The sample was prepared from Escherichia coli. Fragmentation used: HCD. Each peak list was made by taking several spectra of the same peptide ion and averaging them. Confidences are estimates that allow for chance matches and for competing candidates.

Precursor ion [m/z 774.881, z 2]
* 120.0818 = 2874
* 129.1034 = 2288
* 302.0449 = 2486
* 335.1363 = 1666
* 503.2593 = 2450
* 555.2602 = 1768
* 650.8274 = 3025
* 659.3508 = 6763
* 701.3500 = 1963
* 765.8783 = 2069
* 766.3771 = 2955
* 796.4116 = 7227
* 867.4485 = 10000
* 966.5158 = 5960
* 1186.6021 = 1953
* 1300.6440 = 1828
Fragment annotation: 120.08 (immonium F), 335.14 (int. NGY), 503.26 (y5), 650.83 (y13++), 659.35 (y7), 701.35 (y14++), 765.88 (precursor-H2O++), 766.38 (precursor-NH3++), 796.41 (y8), 867.45 (y9), 966.52 (y10), 1186.60 (y12), 1300.64 (y13)
Proposed peptide: FTNGYVAHGVSGPSR
Match confidence: firm, 99%
Also possible: n/a
Elemental formula: C68H101N21O21 | Bonds covered: 8 of 14 | Source protein: Uncharacterized sulfatase YdeN (ydeN, P77318) | Protein positions: 122-136 | Residues the ladder does not order: G4-Y5, G9-V10, S11-R15